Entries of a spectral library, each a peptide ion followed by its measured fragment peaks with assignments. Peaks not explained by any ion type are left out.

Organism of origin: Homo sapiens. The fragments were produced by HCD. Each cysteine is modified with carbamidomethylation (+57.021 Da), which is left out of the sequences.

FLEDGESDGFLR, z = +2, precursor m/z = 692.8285
  120.082;792 F immonium
  175.121;109 y1
  187.073;33 GE internal
  215.140;32 LE-28 internal
  233.167;1000 a2
  243.136;49 LE internal
  261.162;349 b2
  288.206;34 y2
  302.101;38 EDG internal
  492.297;561 y4
  505.233;22 b4
  607.325;100 y5
  880.427;357 y8
  995.452;388 y9
  1106.481;163 y10-18
  1124.500;442 y10
Assignment confidence: secure, 99%

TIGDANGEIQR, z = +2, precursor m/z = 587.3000
  175.119;36 y1
  187.144;1000 a2
  215.139;153 b2
  303.175;29 y2
  416.261;40 y3
  716.365;131 y6
  787.407;252 y7
  942.422;43 y9-17
  959.458;555 y9
Assignment confidence: probable, 90%